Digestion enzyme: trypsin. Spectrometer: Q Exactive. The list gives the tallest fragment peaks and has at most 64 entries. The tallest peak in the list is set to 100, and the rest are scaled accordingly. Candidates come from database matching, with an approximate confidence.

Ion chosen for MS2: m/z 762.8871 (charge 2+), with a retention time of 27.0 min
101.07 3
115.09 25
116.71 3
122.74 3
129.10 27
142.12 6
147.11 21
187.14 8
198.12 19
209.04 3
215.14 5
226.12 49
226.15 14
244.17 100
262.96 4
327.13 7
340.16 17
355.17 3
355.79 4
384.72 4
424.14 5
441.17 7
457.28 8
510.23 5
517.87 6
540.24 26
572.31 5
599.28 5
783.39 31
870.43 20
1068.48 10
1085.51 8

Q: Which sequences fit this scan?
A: ITPQNTSPNDNVPK
Probability: 99%

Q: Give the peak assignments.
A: {"101.07": "Imm-Q", "129.10": "y1-H2O", "147.11": "y1", "187.14": "a2", "198.12": "int. PQ-CO", "215.14": "b2", "226.12": "int. PQ", "226.15": "y2-H2O", "244.17": "y2", "327.13": "int. PND", "340.16": "int. PQN", "441.17": "int. PNDN", "457.28": "y4", "540.24": "int. PNDNV", "572.31": "y5", "783.39": "y7", "870.43": "y8", "1068.48": "b10", "1085.51": "y10"}

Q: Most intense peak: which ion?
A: For m/z 244.17, the assignment is y2: the last 2 residues (PK), charge 1+.

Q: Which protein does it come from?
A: Extracellular solute-binding protein (FUT82_08740, A0AAE6ITN7, Treponema phagedenis), residues 482 to 495; the same sequence is also encoded elsewhere (other genes: 1).

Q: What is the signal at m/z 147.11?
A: The ion y1 gives the peak at m/z 147.11; it corresponds to the last residue (K), charge 1+.